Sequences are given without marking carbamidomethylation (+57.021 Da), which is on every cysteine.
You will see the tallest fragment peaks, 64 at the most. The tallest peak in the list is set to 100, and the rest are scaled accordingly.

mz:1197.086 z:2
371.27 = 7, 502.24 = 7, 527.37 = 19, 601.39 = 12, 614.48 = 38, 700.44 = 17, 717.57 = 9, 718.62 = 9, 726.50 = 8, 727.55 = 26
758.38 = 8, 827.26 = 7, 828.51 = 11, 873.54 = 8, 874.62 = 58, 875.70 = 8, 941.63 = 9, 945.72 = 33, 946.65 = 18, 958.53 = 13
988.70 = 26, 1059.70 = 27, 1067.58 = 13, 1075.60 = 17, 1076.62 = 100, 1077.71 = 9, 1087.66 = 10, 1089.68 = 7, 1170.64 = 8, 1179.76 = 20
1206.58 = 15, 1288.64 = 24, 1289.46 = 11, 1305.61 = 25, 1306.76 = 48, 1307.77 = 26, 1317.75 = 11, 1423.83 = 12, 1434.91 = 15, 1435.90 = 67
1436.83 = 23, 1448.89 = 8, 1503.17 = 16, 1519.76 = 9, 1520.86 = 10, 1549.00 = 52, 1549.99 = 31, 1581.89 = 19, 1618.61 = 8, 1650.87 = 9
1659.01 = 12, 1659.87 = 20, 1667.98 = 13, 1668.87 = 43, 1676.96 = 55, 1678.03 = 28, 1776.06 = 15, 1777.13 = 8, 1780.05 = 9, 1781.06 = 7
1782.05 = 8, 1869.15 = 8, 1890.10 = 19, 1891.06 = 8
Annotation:
  371.27 y_3+
  527.37 y_5+
  614.48 y_6+
  727.55 y_7+
  874.62 y_8+
  945.72 y_9+
  1076.62 y_10+
  1306.76 y_12+
  1435.90 y_13+
  1549.00 y_14+
  1676.96 y_15+
  1776.06 y_16+
  1890.10 y_17+
  717.57 b_7+
  958.53 b_9+
  1087.66 b_10+
  1317.75 b_12+
  1448.89 b_13+
  1519.76 b_14+
  1780.05 b_16+
  1659.01 y_15-H2O+
  1659.87 y_15-NH3+
  601.39 b_6-NH3+
  700.44 b_7-NH3+
  827.26 b_8-H2O+
  828.51 b_8-NH3+
  941.63 b_9-NH3+
  1059.70 a_10+ or y_10-NH3+
  875.70 y_8+ isotope
  946.65 y_9+ isotope
  1077.71 y_10+ isotope
  1307.77 y_12+ isotope
  1436.83 y_13+ isotope
  1520.86 b_14+ isotope
  1549.99 y_14+ isotope
  1678.03 y_15+ isotope
  1777.13 y_16+ isotope
  1781.06 b_16+ isotope
  1891.06 y_17+ isotope
Plausible peptides:
#1 VGEAFNVQLEDDMAFLSGVVSR[+10.0083]: 0.99
Mods: a heavy SILAC label on R22 | Molecular formula: C98[13C]6H163N23[15N]4O35S | Share of listed intensity explained: 71% | Cleavages seen: 13 of 21 | Protein's organism: Staphylococcus aureus | Precursor neutral mass: 2392.157 Da | Residues whose order the peaks leave open: V1-F5, G18-V19, V20-R22

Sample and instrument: Sample organism: Staphylococcus aureus subsp. aureus str. Newman. Sample conditions: strain: Newman; material: cells; medium: chemically defined medium without methionine; treatment: methionine addition after methionine deprivation; dose: 10 mM methionine. The digestion used trypsin. Expect fragment mass errors of up to 0.5 m/z.